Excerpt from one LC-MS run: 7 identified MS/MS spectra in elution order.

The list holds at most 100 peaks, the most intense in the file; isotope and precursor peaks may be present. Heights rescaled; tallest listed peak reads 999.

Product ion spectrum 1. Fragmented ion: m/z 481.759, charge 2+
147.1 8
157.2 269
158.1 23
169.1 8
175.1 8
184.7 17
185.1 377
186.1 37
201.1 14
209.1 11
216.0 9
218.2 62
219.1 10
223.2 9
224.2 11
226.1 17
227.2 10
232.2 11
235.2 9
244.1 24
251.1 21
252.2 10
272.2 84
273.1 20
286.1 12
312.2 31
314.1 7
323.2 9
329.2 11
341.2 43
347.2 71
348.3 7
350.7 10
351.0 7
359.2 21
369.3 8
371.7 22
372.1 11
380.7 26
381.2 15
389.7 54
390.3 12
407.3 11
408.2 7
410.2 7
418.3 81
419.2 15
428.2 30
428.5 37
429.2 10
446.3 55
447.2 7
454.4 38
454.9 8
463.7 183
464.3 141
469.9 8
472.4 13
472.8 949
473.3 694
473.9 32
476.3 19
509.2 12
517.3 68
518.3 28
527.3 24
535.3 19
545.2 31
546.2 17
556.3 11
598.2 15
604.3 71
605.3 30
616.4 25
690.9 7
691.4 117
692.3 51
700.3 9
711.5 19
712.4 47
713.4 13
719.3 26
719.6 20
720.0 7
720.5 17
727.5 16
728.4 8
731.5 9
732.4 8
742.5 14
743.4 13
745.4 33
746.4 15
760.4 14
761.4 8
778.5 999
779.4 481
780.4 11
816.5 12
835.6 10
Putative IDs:
1. ALSSSVAEAK (confidence 99%)
What each peak is:
778.5 y8
472.8 precursor-H2O^2
779.4 y8 iso1
185.1 b2
157.2 a2
691.4 y7
272.2 b3
418.3 y4
347.2 y3
604.3 y6
218.2 y2
692.3 y7 iso1
341.2 b4-H2O
745.4 b8
545.2 b6
605.3 y6 iso1
428.2 b5-H2O
616.4 b7
527.3 b6-H2O
244.1 a3
359.2 b4
419.2 y4 iso1
746.4 b8 iso1

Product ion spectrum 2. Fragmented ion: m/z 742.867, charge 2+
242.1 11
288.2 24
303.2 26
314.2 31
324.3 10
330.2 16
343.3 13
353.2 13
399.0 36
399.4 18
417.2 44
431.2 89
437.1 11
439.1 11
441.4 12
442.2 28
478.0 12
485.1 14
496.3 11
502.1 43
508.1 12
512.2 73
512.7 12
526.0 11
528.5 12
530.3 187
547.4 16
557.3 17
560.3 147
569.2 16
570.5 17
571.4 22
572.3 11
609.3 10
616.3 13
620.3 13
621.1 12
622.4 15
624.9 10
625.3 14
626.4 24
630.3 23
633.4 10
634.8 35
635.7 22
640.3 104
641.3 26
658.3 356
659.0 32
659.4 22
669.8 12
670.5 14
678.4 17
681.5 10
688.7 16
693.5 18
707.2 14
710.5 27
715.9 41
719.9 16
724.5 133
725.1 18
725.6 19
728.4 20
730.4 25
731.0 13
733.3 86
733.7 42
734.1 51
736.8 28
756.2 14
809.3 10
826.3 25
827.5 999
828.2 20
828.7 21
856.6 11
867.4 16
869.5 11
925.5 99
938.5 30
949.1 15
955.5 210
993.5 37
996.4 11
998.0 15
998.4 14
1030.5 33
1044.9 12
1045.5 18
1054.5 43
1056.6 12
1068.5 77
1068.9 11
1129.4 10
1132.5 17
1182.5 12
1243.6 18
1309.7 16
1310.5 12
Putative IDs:
1. SEAELQPAVEGAQR (confidence 99%)
What each peak is:
827.5 y8
658.3 b6
955.5 y9
530.3 b5
560.3 y5
640.3 b6-H2O
925.5 b9
431.2 y4
1068.5 y10
512.2 b5-H2O
417.2 b4
1054.5 b10
399.0 b4-H2O
634.8 y12^2
938.5 y9-NH3
303.2 y2
826.3 b8
730.4 y7
288.2 b3
630.3 a6
659.4 y6

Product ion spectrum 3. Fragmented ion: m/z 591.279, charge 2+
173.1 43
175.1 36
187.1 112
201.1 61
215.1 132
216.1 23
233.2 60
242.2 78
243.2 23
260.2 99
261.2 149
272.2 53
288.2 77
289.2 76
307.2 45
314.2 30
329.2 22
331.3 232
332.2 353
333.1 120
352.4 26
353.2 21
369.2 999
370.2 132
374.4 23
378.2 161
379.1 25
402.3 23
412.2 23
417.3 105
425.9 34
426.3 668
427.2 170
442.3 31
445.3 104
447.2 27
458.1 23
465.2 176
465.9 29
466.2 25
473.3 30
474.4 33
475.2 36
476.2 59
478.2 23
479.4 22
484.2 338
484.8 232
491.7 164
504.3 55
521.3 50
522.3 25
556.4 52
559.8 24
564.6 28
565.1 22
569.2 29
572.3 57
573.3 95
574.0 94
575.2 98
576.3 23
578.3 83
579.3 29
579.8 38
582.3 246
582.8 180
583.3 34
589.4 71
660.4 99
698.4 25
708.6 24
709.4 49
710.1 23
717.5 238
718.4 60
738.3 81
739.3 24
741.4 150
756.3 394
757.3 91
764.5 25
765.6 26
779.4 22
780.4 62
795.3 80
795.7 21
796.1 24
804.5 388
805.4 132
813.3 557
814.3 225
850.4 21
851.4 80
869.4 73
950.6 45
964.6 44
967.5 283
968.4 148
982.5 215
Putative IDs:
1. DVYSGAYGPPR (confidence 99%)
What each peak is:
369.2 y3
426.3 y4
813.3 b8
756.3 b7
804.5 y8
484.2 y9^2
967.5 y9
582.3 precursor-H2O^2
717.5 y7
814.3 b8 iso1
465.2 b4
427.2 y4 iso1
378.2 b3
968.4 y9 iso1
370.2 y3 iso1
215.1 b2
805.4 y8 iso1
187.1 a2
660.4 y6
575.2 b6-H2O
757.3 b7 iso1
738.3 b7-H2O
795.3 b8-H2O
718.4 y7 iso1
572.3 y5-NH3
504.3 b5-H2O
272.2 y2
175.1 y1
447.2 b4-H2O
379.1 b3 iso1
739.3 b7-H2O iso1
576.3 b6-H2O iso1

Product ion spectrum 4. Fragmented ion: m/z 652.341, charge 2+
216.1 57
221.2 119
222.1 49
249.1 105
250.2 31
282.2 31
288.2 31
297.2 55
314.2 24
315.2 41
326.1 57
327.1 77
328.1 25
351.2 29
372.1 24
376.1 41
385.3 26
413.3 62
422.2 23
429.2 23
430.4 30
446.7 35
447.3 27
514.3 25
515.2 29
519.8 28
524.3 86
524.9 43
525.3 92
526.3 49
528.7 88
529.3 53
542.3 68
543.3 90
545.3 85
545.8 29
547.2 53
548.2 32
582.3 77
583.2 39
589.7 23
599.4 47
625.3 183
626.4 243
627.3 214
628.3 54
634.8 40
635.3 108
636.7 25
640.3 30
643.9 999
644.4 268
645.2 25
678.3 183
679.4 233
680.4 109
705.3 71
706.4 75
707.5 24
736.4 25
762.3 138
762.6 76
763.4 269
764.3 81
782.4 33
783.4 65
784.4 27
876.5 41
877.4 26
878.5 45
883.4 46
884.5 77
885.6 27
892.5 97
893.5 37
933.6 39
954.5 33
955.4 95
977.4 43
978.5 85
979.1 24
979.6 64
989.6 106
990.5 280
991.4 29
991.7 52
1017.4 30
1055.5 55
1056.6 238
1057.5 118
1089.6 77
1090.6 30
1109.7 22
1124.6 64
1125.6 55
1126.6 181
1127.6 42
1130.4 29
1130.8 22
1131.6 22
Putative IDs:
1. NTVGGIGGTC[Carbamidomethyl]VLR (confidence 98%)
What each peak is:
762.3 y7
989.6 y10
525.3 b6-NH3
524.3 b6-H2O
545.3 y11^2
582.3 b7-NH3
705.3 y6
542.3 b6
216.1 b2
297.2 b3-H2O
547.2 y4
529.3 y4-H2O
599.4 b7
315.2 b3
583.2 b7-NH3 iso1
288.2 y2
372.1 b4
429.2 b5

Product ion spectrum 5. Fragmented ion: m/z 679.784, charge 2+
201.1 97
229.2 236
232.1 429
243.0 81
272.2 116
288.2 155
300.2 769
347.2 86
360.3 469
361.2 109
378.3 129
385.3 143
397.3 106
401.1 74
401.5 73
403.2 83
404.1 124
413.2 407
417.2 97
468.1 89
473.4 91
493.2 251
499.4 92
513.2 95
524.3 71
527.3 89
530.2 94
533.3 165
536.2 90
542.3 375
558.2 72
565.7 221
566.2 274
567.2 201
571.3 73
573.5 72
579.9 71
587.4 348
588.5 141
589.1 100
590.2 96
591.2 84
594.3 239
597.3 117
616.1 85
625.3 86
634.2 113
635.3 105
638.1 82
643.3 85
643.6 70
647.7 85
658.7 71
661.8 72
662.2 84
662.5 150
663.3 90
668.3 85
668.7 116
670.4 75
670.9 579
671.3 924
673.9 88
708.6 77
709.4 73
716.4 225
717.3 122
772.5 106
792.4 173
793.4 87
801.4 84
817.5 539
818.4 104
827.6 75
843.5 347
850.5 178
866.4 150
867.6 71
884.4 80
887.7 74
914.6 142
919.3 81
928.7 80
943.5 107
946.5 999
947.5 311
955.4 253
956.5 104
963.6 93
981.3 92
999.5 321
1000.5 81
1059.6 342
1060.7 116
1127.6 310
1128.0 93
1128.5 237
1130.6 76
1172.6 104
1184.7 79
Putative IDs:
1. GEGC[Carbamidomethyl]YLWDSSGK (confidence 99%)
What each peak is:
670.9 precursor-H2O^2
955.4 y8
493.2 y5
792.4 y7
866.4 b7
378.3 y4
404.1 b4
1172.6 y10
956.5 y8 iso1
981.3 b8
793.4 y7 iso1
662.2 b6-H2O or y6-NH3
558.2 y9^2
867.6 b7 iso1

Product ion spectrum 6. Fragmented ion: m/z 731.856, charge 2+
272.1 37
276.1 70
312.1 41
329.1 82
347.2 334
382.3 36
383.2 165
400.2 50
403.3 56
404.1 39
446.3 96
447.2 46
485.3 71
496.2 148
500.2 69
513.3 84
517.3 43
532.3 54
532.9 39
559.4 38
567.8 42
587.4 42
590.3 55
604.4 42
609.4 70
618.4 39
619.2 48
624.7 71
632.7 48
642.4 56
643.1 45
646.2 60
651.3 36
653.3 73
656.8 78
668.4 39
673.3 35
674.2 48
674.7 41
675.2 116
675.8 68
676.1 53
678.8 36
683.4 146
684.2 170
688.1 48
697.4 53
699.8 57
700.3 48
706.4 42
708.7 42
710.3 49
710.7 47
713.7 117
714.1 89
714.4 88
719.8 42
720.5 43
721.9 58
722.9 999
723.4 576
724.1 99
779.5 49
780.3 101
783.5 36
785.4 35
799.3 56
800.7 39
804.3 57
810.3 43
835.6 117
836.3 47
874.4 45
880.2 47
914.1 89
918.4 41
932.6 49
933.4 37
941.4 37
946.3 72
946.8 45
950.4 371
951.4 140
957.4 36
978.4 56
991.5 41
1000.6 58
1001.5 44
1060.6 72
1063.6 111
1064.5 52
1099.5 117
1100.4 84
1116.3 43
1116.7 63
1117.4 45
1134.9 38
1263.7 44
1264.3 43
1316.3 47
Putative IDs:
1. QAEALDEM[Oxidation]LVAEK (confidence 99%)
What each peak is:
722.9 precursor-H2O^2
950.4 y8
347.2 y3
383.2 b4-NH3
496.2 b5-NH3
951.4 y8 iso1
835.6 y7
1099.5 b10-NH3
1063.6 y9
446.3 y4
1100.4 b10-NH3 iso1
513.3 b5
329.1 b3
485.3 a5
276.1 y2
1064.5 y9 iso1
400.2 b4
1263.7 y11
706.4 y6
312.1 b3-NH3
559.4 y5
382.3 b4-H2O

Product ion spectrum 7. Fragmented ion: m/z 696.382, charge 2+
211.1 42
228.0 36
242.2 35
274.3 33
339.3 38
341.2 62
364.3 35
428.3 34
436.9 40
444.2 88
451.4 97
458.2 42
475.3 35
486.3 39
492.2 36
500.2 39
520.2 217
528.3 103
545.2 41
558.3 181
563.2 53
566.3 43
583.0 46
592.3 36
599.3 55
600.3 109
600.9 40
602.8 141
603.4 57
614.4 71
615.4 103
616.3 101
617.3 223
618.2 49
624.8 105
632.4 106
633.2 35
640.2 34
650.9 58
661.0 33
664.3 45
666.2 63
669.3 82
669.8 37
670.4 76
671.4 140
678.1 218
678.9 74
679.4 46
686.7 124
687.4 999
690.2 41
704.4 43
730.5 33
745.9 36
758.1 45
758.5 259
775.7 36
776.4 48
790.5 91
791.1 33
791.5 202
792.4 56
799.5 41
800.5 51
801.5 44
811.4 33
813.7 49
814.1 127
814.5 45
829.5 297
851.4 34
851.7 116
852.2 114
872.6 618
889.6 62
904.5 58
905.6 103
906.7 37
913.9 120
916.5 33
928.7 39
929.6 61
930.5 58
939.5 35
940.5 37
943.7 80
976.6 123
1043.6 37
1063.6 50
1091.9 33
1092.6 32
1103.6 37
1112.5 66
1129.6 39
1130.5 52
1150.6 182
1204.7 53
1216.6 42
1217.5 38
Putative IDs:
1. QLSSFASLNGIVR (confidence 99%)
What each peak is:
687.4 precursor-H2O^2
829.5 y8
758.5 y7
617.3 b6-NH3
1150.6 y11
558.3 y5
671.4 y6
976.6 y9
632.4 y12^2
444.2 y4
1063.6 y10
618.2 b6-NH3 iso1
545.2 b5-H2O
242.2 b2
274.3 y2

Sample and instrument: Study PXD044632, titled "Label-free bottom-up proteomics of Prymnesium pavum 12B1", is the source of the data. The sample is from Prymnesium parvum. The sample: strain: 12B1; material: lyophilized cell pellet; extract: tryptic peptides (urea/SDS lysate). The protein sample was treated with trypsin for digestion. Run on Orbitrap Fusion, fragmented with CID. Fragment tolerance: 0.5 m/z.